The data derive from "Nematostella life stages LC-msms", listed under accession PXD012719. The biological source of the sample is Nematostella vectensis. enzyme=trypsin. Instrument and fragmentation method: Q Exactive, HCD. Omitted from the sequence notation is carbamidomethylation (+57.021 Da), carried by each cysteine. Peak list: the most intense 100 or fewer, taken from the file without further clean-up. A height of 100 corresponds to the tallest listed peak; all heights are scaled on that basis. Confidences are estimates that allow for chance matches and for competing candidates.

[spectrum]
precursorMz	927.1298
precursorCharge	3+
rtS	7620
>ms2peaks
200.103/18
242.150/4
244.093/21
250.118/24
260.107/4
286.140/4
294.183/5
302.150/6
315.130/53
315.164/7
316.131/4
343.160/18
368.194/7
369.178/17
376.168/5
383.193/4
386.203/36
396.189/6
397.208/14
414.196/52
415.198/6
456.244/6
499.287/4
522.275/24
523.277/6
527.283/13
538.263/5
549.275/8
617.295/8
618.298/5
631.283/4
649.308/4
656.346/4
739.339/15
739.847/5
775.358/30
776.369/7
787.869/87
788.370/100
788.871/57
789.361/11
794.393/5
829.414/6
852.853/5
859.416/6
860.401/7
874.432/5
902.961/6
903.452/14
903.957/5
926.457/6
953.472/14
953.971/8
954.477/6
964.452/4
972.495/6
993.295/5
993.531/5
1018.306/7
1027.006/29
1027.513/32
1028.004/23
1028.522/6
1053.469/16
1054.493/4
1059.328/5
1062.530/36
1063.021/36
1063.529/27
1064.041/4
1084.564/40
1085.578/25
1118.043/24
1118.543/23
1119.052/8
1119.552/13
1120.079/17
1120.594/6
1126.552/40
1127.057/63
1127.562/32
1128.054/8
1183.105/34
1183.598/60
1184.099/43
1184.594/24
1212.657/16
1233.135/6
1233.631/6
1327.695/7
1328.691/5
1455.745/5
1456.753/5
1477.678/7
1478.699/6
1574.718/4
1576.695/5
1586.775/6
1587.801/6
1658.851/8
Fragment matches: 1127.057 is y20²⁺ M+1, 1183.598 is y21²⁺ M+1, 315.130 is b4, 414.196 is b5, 1184.099 is y21²⁺ M+2, 1126.552 is y20²⁺, 1084.564 is y10, 1062.530 is y19²⁺, 386.203 is a5, 1183.105 is y21²⁺, 1127.562 is y20²⁺ M+2, 1027.513 is y18²⁺ M+1, 775.358 is y7, 1027.006 is y18²⁺, 1118.043 is y20-NH3²⁺, 1184.594 is y21²⁺ M+3, 1118.543 is y20-NH3²⁺ M+1, 244.093 is GAD internal, 343.160 is GADV internal, 200.103 is b3, 1212.657 is y11, 397.208 is y3, 953.472 is y17²⁺, 1119.552 is y20-NH3²⁺ M+3, 527.283 is b6, 1119.052 is y20-NH3²⁺ M+2, 953.971 is y17²⁺ M+1, 617.295 is y5, 315.164 is VSAG internal, 1327.695 is y12, 396.189 is b5-H2O, 954.477 is y17²⁺ M+2, 1586.775 is y14, 829.414 is y15²⁺, 902.961 is y16²⁺, 456.244 is DVIQ internal, 415.198 is b5 M+1, 874.432 is y8, 1328.691 is y12 M+1, 1456.753 is y13 M+1, 618.298 is y5 M+1, 1455.745 is y13, 286.140 is ADV internal, 499.287 is a6, 316.131 is b4 M+1
Suggested sequence: AGADVIQAFTFAMQDKPLVSAGYSYK picked at isotope +1
Posterior probability: 75%
Lower-ranked matches: AGADVIQ(deam)AFTFAMQDKPLVSAGYSYK - 15%
Precursor neutral mass: 2778.368 Da (M+1 peak)